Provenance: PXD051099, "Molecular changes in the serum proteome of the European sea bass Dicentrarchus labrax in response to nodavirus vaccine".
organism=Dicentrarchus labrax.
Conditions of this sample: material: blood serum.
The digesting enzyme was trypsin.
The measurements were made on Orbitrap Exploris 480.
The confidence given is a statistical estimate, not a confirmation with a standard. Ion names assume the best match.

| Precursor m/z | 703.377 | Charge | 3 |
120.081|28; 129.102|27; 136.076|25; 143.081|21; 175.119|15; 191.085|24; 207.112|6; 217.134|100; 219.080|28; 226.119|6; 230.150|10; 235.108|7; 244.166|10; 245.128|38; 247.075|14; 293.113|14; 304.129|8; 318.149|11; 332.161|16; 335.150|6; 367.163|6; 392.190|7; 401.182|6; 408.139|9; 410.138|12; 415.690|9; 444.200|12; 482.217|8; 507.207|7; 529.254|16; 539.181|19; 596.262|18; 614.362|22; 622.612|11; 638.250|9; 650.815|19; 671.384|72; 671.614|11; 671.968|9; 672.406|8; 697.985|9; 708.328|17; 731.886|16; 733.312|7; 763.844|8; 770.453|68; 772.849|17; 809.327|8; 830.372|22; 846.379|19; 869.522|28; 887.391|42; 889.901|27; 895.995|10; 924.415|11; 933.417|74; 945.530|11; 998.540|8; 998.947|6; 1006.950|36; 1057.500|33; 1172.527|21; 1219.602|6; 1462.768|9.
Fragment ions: y(2) at 244.166; y(13) at 1462.768; y(13)++ at 731.886; y(16)++ at 895.995; y(17)++ at 945.530; b(2) at 219.080; b(3) at 318.149; y(1)-H2O at 129.102; a(2) at 191.085
Likeliest peptide: SMVVTKPQGENTDVLHKPK, probability 60%
Precursor neutral mass: 2107.109 Da